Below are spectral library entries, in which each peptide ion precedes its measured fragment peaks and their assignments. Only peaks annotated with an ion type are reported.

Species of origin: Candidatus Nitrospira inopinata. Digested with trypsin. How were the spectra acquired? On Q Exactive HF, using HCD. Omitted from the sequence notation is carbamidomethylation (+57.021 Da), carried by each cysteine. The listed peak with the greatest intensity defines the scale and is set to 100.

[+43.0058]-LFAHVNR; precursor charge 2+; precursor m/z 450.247
72.082	9	imm V
86.097	83	imm L/I
110.072	46	imm H
112.087	6	imm R-17
120.081	100	imm F
129.103	74	a1
157.097	56	b1
158.093	4	y1-17
175.119	33	y1
181.109	5	internal-AH-28
191.118	8	internal-FA-28
209.104	16	internal-AH
209.140	4	internal-HV-28
219.113	4	internal-FA
237.135	9	internal-HV
263.149	98	y4(2+)
272.136	7	y2-17
289.162	23	y2
298.667	55	y5(2+)
304.166	27	b2
308.172	7	internal-AHV
356.172	10	internal-FAH
371.204	5	y3-17
372.202	48	y6(2+)
388.231	57	y3
441.733	13	precursor-17(2+)
508.263	7	y4-17
512.262	3	b4
525.290	75	y4
579.301	6	y5-17
596.327	93	y5
743.396	37	y6
Confidence: fairly confident, 85%

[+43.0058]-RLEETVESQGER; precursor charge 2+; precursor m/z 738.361
112.088	2	imm R-17
157.109	1	y1-18
158.093	2	y1-17
175.119	10	y1
200.115	2	b1
344.157	2	y3-17
425.215	2	b3-17
442.242	1	b3
554.257	1	b4-17
571.283	1	b4
576.275	6	y5
705.318	3	y6
729.354	3	precursor-18(2+)
729.846	100	precursor-17(2+)
771.402	1	b6
804.387	2	y7
883.417	3	b7-17
900.444	2	b7
905.435	5	y8
1034.477	4	y9
1163.519	2	y10
1276.606	2	y11
1284.571	2	b11-17
1301.599	1	b11
1302.596	1	b11 iso1
Confidence: fairly confident, 90%